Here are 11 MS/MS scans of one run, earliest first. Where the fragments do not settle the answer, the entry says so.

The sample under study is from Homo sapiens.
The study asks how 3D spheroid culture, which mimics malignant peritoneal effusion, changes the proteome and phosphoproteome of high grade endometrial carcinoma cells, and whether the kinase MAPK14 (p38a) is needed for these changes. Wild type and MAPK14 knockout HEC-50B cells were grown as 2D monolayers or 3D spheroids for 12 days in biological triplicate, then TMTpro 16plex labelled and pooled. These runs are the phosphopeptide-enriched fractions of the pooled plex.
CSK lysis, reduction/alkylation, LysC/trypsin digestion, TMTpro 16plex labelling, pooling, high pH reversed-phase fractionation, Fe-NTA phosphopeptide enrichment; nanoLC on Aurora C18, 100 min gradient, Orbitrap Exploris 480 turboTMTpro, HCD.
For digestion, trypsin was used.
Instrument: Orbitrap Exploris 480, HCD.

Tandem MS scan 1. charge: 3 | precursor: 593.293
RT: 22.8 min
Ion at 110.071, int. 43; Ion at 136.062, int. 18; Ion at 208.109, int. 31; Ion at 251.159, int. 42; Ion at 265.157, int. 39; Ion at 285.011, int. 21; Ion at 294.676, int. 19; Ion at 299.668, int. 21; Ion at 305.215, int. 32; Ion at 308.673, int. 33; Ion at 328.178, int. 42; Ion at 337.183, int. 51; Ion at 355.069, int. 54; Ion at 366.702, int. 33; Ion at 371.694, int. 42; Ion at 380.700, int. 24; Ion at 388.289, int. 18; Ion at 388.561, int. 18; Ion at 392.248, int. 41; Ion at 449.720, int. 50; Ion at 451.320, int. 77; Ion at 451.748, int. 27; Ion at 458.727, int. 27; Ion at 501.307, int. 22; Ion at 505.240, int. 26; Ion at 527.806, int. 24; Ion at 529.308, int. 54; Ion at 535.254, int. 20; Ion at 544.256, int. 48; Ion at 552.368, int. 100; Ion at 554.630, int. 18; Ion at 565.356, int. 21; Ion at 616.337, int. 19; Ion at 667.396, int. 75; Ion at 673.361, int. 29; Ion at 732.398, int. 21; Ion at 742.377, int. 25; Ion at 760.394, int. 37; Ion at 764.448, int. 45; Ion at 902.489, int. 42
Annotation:
- 451.320: y1
- 552.368: y2
- 667.396: y3
- 764.448: y4
- 392.248: b1
- 529.308: b2
- 265.157: b2 2+
- 616.337: b3
- 308.673: b3 2+
- 673.361: b4
- 337.183: b4 2+
- 760.394: b5
- 380.700: b5 2+
- 544.256: y7-H2O 2+
- 299.668: b3-H2O 2+
- 328.178: b4-H2O 2+
- 742.377: b5-H2O
- 371.694: b5-H2O 2+
- 458.727: b7-H3PO4 2+
- 501.307: a2
- 732.398: a5
- 110.071: imm. H
- 305.215: whole tag
Best candidate: (+304.21)-SHSGSSS(+79.97)PDTK(+304.21) (85%); (+304.21)-SHSGSS(+79.97)SPDTK(+304.21) (10%)
Formula: C58[13C]14H119N16[15N]4O29P | Backbone bonds with an ion: 9 of 10 | Taxon: Homo sapiens

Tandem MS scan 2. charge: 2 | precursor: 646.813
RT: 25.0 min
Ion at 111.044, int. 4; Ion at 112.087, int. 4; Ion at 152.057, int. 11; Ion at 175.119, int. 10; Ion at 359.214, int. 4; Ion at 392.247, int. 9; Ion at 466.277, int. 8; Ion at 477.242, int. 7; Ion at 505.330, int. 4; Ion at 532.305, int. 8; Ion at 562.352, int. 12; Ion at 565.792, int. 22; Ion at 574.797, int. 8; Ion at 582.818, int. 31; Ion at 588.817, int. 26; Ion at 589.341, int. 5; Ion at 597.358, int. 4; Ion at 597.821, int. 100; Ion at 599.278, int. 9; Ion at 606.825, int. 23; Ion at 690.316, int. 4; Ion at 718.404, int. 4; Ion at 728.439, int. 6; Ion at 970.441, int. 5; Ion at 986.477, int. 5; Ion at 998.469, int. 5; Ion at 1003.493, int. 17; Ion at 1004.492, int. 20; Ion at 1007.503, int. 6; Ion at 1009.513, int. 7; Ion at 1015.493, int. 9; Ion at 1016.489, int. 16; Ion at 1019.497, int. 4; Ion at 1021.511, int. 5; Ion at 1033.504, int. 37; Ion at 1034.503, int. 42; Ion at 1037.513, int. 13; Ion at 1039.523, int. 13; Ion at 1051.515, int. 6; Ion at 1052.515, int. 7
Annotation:
- 175.119: y1
- 477.242: y4
- 392.247: b1
- 505.330: b2
- 562.352: b3
- 690.316: y7-H3PO4
- 718.404: b5-H3PO4
- 597.821: precursor-H3PO4 2+
- 112.087: imm. R-NH3
Best candidate: (+304.21)-SLGSS(+79.97)QSSR (50%); (+304.21)-SLGS(+79.97)SQSSR (20%)

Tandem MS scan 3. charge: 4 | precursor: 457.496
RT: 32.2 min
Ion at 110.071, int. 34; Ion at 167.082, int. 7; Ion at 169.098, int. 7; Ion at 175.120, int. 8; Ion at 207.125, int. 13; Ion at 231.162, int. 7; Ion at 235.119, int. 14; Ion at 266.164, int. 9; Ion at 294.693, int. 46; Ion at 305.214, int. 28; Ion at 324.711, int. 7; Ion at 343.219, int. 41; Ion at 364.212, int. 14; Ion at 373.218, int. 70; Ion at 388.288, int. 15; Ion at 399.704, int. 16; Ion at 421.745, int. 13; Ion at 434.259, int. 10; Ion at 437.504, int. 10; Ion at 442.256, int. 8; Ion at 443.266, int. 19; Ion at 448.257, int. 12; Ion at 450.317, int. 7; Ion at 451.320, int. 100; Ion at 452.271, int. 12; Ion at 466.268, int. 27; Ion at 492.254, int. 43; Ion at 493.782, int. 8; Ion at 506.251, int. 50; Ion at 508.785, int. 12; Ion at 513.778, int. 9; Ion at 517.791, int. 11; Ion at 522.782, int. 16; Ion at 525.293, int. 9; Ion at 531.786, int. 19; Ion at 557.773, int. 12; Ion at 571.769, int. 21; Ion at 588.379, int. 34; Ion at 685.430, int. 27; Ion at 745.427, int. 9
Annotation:
- 451.320: y1
- 588.379: y2
- 294.693: y2 2+
- 685.430: y3
- 343.219: y3 2+
- 231.162: b1 2+
- 506.251: b6 2+
- 571.769: b7 2+
- 745.427: b4-H3PO4
- 373.218: b4-H3PO4 2+
- 421.745: b5-H3PO4 2+
- 522.782: b7-H3PO4 2+
- 169.098: int. PA
- 207.125: int. PH-CO
- 235.119: int. PH
- 110.071: imm. H
- 305.214: whole tag
Best candidate: (+304.21)-RQSS(+79.97)PAMPHK(+304.21) (90%); (+304.21)-RQS(+79.97)SPAMPHK(+304.21) (10%)
Formula: C63[13C]14H130N19[15N]4O23PS | Backbone bonds with an ion: 5 of 9 | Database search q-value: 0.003 | Taxon: Homo sapiens

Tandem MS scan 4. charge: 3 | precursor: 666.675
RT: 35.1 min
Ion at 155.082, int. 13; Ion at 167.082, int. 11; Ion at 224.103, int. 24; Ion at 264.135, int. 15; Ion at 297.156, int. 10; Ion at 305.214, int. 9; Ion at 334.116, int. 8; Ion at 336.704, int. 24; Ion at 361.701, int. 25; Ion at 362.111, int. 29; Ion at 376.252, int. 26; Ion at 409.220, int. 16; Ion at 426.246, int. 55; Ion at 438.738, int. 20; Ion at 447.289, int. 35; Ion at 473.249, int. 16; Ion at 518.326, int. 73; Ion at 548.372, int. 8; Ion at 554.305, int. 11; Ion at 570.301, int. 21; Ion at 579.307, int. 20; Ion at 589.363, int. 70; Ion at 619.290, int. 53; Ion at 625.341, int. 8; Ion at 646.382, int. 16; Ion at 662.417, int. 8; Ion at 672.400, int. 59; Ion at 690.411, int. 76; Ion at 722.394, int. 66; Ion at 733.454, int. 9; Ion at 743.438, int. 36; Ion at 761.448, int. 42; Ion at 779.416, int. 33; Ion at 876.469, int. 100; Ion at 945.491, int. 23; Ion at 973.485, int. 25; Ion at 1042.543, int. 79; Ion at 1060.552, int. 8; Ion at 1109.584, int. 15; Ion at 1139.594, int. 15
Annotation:
- 426.246: y4
- 554.305: y5
- 625.341: y6
- 722.394: y7
- 361.701: y7 2+
- 779.416: y8
- 876.469: y9
- 438.738: y9 2+
- 619.290: y12 2+
- 376.252: b1
- 447.289: b2
- 518.326: b3
- 589.363: b4
- 690.411: b5
- 761.448: b6
- 409.220: y4-NH3
- 945.491: y10-H3PO4
- 473.249: y10-H3PO4 2+
- 1042.543: y11-H3PO4
- 1139.594: y12-H3PO4
- 570.301: y12-H3PO4 2+
- 672.400: b5-H2O
- 743.438: b6-H2O
- 662.417: a5
- 733.454: a6
- 155.082: int. PG
- 297.156: int. PAQ
- 362.111: int. PPS(+79.97)
- 305.214: whole tag
Best candidate: (+304.21)-AAAATAPPS(+79.97)PGPAQPGPR (99%)
Formula: C78[13C]7H138N23[15N]2O28P | Backbone bonds with an ion: 12 of 17 | Taxon: Homo sapiens

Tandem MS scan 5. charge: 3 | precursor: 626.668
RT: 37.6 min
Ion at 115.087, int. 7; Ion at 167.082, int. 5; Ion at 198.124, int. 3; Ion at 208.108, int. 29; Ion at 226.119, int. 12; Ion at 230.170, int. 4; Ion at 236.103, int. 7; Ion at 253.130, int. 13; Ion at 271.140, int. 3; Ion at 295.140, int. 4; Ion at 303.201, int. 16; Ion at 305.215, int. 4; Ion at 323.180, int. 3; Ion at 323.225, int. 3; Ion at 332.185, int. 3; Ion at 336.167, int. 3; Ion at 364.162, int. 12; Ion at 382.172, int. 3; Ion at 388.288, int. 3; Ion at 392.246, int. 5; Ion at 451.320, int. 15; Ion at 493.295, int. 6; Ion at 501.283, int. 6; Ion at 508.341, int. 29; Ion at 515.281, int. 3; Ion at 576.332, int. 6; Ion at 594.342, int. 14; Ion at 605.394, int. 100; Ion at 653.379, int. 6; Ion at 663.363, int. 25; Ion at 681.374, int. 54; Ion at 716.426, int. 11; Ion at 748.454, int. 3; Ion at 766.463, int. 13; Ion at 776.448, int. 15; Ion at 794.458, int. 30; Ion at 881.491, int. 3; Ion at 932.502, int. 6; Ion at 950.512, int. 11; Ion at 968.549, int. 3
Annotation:
- 451.320: y1
- 508.341: y2
- 605.394: y3
- 303.201: y3 2+
- 392.246: b1
- 493.295: b2
- 594.342: b3
- 681.374: b4
- 794.458: b5
- 881.491: b6
- 716.426: y4-NH3
- 576.332: b3-H2O
- 663.363: b4-H2O
- 776.448: b5-H2O
- 950.512: b7-H3PO4
- 653.379: a4
- 766.463: a5
- 198.124: int. PQ-CO
- 226.119: int. PQ
- 305.215: whole tag
Best candidate: (+304.21)-STTSISS(+79.97)PQPGK(+304.21) (98%)
Formula: C65[13C]14H135N16[15N]4O29P | Backbone bonds with an ion: 9 of 11 | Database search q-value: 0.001 | Taxon: Homo sapiens

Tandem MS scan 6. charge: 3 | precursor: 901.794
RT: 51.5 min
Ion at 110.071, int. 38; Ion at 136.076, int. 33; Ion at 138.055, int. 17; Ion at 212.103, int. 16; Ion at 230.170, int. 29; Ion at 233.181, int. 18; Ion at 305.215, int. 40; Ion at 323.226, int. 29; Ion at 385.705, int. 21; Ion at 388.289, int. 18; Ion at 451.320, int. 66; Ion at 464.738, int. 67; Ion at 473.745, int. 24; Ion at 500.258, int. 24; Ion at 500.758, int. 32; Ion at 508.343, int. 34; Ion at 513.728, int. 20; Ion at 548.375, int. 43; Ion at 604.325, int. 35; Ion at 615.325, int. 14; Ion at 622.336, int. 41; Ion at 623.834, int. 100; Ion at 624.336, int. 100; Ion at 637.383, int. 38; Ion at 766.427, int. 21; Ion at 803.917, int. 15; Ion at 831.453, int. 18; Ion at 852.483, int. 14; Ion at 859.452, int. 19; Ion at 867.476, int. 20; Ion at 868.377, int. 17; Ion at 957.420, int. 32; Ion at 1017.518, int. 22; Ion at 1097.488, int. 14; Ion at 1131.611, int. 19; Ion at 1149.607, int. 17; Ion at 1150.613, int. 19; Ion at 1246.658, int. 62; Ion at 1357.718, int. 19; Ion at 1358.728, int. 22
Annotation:
- 451.320: y1
- 508.343: y2
- 637.383: y3
- 766.427: y4
- 867.476: y5
- 1149.607: y8
- 1246.658: y9
- 623.834: y9 2+
- 622.336: b3
- 957.420: b6
- 615.325: y9-NH3 2+
- 604.325: b3-H2O
- 868.377: b5-H2O
- 859.452: b6-H3PO4
- 1017.518: b8-H3PO4
- 1097.488: b8-H2O
- 1357.718: b11-H3PO4
- 305.215: whole tag
- 624.336: y9 2+ M+1
- 1150.613: y8 M+1
- 1358.728: b11-H3PO4 M+1
Best candidate: (+304.21)-TESPS(+79.97)ASALVQPPANTEEGK(+304.21) isolated at M+2 (55%); (+304.21)-TES(+79.97)PSASALVQPPANTEEGK(+304.21) isolated at M+2 (45%)
Taxon: Homo sapiens

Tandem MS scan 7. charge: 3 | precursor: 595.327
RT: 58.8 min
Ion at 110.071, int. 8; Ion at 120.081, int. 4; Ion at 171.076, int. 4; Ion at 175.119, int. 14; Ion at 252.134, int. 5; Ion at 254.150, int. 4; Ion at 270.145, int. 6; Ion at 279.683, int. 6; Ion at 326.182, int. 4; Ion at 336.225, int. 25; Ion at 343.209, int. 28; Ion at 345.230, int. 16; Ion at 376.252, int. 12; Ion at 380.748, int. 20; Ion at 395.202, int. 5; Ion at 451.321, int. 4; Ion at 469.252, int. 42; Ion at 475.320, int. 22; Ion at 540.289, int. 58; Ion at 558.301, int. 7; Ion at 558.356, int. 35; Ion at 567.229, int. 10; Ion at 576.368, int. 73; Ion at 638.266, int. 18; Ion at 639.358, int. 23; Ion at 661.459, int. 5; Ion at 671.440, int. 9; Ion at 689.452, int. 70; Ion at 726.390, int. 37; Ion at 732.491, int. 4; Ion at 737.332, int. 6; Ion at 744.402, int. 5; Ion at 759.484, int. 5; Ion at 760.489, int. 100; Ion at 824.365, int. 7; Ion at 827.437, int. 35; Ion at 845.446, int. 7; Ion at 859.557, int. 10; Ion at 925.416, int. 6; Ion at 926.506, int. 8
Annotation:
- 175.119: y1
- 343.209: y3
- 567.229: y5
- 638.266: y6
- 737.332: y7
- 824.365: y8
- 925.416: y9
- 376.252: b1
- 475.320: b2
- 576.368: b3
- 689.452: b4
- 760.489: b5
- 859.557: b6
- 326.182: y3-NH3
- 469.252: y5-H3PO4
- 540.289: y6-H3PO4
- 639.358: y7-H3PO4
- 726.390: y8-H3PO4
- 827.437: y9-H3PO4
- 926.506: y10-H3PO4
- 558.356: b3-H2O
- 671.440: b4-H2O
- 661.459: a4
- 732.491: a5
Best candidate: (+304.21)-AVTLAVTSVAGS(+79.97)PAR (99%)
Formula: C68[13C]7H132N19[15N]2O26P | Backbone bonds with an ion: 12 of 14 | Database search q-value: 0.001 | Taxon: Homo sapiens

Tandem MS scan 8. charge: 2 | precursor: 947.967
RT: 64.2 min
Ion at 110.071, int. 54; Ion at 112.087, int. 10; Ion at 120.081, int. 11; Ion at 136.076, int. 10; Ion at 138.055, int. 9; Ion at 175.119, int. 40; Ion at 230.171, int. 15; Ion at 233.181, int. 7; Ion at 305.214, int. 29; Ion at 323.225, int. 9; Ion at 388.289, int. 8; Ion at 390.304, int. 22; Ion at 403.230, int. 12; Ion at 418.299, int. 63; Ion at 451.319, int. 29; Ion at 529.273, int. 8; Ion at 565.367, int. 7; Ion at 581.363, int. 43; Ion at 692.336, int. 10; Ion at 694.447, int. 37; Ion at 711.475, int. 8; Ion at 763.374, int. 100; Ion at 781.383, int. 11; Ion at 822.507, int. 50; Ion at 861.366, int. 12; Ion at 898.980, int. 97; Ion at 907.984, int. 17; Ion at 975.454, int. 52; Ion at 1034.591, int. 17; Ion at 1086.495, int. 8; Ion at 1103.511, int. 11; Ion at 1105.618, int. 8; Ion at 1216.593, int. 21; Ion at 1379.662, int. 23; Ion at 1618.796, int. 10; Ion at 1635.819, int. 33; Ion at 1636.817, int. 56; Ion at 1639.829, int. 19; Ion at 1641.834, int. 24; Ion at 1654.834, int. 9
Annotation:
- 175.119: y1
- 403.230: y3
- 418.299: b1
- 581.363: b2
- 694.447: b3
- 822.507: b4
- 1034.591: b6
- 1105.618: b7
- 529.273: y5-H3PO4
- 692.336: y6-H3PO4
- 763.374: y7-H3PO4
- 975.454: y9-H3PO4
- 1103.511: y10-H3PO4
- 1216.593: y11-H3PO4
- 1379.662: y12-H3PO4
- 390.304: a1
- 898.980: precursor-H3PO4 2+
- 112.087: imm. R-NH3
- 136.076: imm. Y
- 305.214: whole tag
Best candidate: (+304.21)-LYLQPDAYGS(+79.97)LDR (99%)
Formula: C76[13C]7H129N18[15N]2O28P | Backbone bonds with an ion: 8 of 12 | Taxon: Homo sapiens

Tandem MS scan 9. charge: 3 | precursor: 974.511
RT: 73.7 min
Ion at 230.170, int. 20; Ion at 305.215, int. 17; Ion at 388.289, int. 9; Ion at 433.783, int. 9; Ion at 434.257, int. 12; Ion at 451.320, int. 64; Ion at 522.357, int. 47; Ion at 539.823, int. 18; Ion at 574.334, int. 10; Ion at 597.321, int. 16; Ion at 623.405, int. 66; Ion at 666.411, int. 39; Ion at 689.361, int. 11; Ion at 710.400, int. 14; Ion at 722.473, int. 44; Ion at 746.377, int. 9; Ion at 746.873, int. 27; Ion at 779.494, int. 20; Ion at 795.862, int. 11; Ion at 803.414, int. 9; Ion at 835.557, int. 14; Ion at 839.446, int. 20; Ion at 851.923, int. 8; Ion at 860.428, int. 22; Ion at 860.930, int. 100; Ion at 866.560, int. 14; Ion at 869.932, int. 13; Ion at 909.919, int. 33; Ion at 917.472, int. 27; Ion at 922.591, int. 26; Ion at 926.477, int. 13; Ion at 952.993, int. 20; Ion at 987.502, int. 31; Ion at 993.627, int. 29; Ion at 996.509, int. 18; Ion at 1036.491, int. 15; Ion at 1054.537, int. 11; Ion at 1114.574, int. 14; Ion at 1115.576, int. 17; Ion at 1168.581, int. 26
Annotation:
- 451.320: y1
- 522.357: y2
- 666.411: y4
- 779.494: y5
- 993.627: y7
- 597.321: b2
- 710.400: b3
- 839.446: b4
- 926.477: b5
- 1054.537: b6
- 1168.581: b7
- 305.215: whole tag
Best candidate: (+304.21)-YEIESQNPLAS(+79.97)PTNTLLGSAK(+304.21) (90%); (+304.21)-YEIESQNPLASPT(+79.97)NTLLGSAK(+304.21) (5%)
Formula: C113[13C]14H208N27[15N]4O44P | Backbone bonds with an ion: 11 of 20 | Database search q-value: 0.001 | Taxon: Homo sapiens

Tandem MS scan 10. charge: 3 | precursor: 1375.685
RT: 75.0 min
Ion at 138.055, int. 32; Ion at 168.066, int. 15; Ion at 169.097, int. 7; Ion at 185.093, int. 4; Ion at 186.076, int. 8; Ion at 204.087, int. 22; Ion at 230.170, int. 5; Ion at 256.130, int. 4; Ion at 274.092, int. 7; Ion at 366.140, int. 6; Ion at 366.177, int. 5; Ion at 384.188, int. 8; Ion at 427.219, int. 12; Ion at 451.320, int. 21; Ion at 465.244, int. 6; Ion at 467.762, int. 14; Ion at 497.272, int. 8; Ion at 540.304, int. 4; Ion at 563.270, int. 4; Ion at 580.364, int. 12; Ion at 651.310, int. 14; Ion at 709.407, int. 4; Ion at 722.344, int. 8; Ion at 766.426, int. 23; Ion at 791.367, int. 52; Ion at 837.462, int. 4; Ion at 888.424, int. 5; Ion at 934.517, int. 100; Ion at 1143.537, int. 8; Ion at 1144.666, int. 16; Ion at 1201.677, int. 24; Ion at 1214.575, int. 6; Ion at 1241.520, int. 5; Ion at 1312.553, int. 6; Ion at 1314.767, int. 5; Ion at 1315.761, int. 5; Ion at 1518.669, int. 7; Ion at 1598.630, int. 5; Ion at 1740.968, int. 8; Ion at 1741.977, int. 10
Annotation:
- 451.320: y1
- 580.364: y2
- 709.407: y3
- 766.426: y4
- 837.462: y5
- 934.517: y6
- 467.762: y6 2+
- 1144.666: y8
- 1201.677: y9
- 1314.767: y10
- 1740.968: y14
- 465.244: b1
- 651.310: b3
- 722.344: b4
- 1241.520: b9
- 1312.553: b10
- 791.367: b5-H3PO4
- 888.424: b6-H3PO4
- 1143.537: b9-H3PO4
- 1214.575: b10-H3PO4
- 1518.669: b13-H3PO4
- 1598.630: b13-H2O
- 169.097: int. PA
- 185.093: int. PS
- 256.130: int. PSA
- 384.188: int. PASQ
- 427.219: int. PSLE
- 497.272: int. PASQL
- 540.304: int. PSLEL
- 1315.761: y10 M+1
- 1741.977: y14 M+1
Best candidate: (+304.21)-C(+57.02)GEAS(+79.97)PPSAAC(+57.02)GSPASQLVATPSLELGPIPAGEEK(+304.21) isolated at M+1 (98%)
Formula: C161[13C]14H286N41[15N]4O62PS2 | Backbone bonds with an ion: 15 of 34 | Taxon: Homo sapiens

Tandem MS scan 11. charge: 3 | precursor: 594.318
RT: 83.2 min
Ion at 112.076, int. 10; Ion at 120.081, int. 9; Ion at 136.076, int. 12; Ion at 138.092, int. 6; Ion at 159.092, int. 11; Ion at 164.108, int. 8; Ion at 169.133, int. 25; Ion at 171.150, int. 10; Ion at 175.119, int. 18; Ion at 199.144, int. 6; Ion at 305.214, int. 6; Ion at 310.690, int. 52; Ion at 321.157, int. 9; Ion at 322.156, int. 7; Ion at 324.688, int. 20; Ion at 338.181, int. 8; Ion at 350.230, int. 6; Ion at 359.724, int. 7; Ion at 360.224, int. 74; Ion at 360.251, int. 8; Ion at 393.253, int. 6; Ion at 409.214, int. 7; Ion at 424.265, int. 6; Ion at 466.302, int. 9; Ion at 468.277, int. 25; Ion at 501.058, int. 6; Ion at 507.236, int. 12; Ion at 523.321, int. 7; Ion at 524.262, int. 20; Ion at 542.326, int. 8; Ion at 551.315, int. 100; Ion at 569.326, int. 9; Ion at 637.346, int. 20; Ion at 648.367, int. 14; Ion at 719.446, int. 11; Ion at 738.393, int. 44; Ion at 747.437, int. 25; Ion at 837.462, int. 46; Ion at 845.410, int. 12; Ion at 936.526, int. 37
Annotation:
- 175.119: y1
- 338.181: y2
- 524.262: y3
- 637.346: y4
- 738.393: y5
- 837.462: y6
- 936.526: y7
- 468.277: b1
- 845.410: b4
- 321.157: y2-NH3
- 507.236: y3-NH3
- 551.315: b2-H3PO4
- 648.367: b3-H3PO4
- 747.437: b4-H3PO4
- 171.150: int. VV-CO
- 199.144: int. VV
- 136.076: imm. Y
- 159.092: imm. W
- 305.214: whole tag
Best candidate: (+304.21)-YT(+79.97)PVVVTLWYR (99%)
Formula: C77[13C]7H127N16[15N]2O22P | Backbone bonds with an ion: 8 of 10 | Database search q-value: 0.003 | Taxon: Homo sapiens